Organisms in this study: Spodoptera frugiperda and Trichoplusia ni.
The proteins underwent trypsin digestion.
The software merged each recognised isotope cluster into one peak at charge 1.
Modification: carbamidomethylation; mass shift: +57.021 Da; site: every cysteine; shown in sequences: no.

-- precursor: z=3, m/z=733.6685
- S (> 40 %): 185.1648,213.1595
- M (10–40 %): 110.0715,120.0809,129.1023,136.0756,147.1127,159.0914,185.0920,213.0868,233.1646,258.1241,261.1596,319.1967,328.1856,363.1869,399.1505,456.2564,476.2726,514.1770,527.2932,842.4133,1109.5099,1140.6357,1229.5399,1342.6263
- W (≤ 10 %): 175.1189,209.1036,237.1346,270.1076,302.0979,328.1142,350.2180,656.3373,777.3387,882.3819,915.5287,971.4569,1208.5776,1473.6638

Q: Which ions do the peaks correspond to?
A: 147.1127: y1 +K, 319.1967: y3 +AT, 456.2564: y4 +H, 527.2932: y5 +A, 656.3373: y6 +E, 842.4133: y7 +W, 971.4569: y8 +E, 1229.5399: y10 +EE, 1342.6263: y11 +L, 1473.6638: y12 +M, 213.1595: b2 +LV, 328.1856: b3 +D, 129.1023: y1-H2O, 185.1648: a2, 185.0920: internal DP-CO, 209.1036: internal AH, 213.0868: internal DP, 270.1076: internal PDG, 302.0979: internal DGE, 328.1142: internal DPD, 399.1505: internal PDGE, 110.0715: Imm-H, 159.0914: Imm-W

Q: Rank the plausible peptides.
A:
#1 LVDPDGEMLEEEWEAHATK	high, 99%

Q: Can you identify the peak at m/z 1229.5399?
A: m/z 1229.5399 is labelled y10, which refers to the last 10 residues (EEEWEAHATK), charge 1+.